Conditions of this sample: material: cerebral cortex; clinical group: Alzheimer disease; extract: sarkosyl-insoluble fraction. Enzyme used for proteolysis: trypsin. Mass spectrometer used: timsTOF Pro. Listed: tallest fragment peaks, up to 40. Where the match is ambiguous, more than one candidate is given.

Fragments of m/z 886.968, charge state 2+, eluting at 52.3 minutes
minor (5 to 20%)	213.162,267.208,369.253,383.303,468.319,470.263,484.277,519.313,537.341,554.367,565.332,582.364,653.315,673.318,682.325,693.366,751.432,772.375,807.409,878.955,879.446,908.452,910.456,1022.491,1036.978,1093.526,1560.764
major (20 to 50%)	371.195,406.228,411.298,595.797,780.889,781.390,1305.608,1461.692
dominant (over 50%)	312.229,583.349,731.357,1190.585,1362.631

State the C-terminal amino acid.
That is lysine (K).

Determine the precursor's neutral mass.
1771.921 Da [(m/z − 1.00728) × 2].

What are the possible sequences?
{"VIVVGN(deam)PANTNC(pam)LTASK": "99%"}

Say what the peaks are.
b2+ at 213.162; b3+ at 312.229; internal IVVG at 369.253; internal VVGN(deam) at 371.195; a4+ at 383.303; y4+ at 406.228; b4+ at 411.298; b5+ at 468.319; y5+ at 519.313; b6-H2O+ at 565.332; b6+ at 583.349; y11++ at 595.797; y12++ at 653.315; y13-NH3++ at 673.318; y6+ at 693.366; y14++ at 731.357; b8+ at 751.432; y15-NH3++ at 772.375; y15++ at 780.889; y15++ isotope at 781.390; y7+ at 807.409; y8+ at 908.452; y9+ at 1022.491; y10+ at 1093.526; y11+ at 1190.585; y12+ at 1305.608; y13+ at 1362.631; y14+ at 1461.692; y15+ at 1560.764